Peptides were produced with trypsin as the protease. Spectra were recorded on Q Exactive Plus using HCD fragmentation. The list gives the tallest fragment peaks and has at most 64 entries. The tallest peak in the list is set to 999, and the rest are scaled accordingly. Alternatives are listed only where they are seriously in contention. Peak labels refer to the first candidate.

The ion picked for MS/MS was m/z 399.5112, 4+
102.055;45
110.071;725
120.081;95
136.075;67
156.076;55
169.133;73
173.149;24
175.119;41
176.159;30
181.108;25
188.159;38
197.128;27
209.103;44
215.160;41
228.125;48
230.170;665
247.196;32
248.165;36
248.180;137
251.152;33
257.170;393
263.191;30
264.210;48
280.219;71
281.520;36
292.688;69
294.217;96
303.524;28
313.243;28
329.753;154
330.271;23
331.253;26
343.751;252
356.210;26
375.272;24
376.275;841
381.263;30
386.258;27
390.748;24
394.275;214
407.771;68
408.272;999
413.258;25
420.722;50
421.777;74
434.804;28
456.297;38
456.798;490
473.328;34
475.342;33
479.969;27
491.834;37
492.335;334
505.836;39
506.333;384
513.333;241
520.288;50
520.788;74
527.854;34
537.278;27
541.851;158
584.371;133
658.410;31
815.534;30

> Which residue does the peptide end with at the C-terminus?
It is lysine (K).

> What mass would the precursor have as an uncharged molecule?
Mass (neutral) 1594.016 Da, computed as (m/z − 1.00728) × 4.

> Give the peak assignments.
- y1 +K[TMT6plex], 376.275
- y2 +H, 513.333
- y2 2+, 257.170
- y3 +A, 584.371
- y3 2+, 292.688
- y5 2+ +PV, 390.748
- b1 2+ +[TMT6plex]-K[TMT6plex], 294.217
- b2 2+ +V, 343.751
- b3 +E, 815.534
- b3 2+, 408.272
- b4 2+ +P, 456.798
- b5 2+ +V, 506.333
- b6 2+ +A, 541.851
- internal-PV-CO, 169.133
- internal-AH-CO, 181.108
- internal-PV, 197.128
- internal-AH, 209.103
- immonium E, 102.055
- immonium H, 110.071
- tag ion, 230.170

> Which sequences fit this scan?
  [TMT6plex]-K[TMT6plex]VEPVAHK[TMT6plex], probability 99%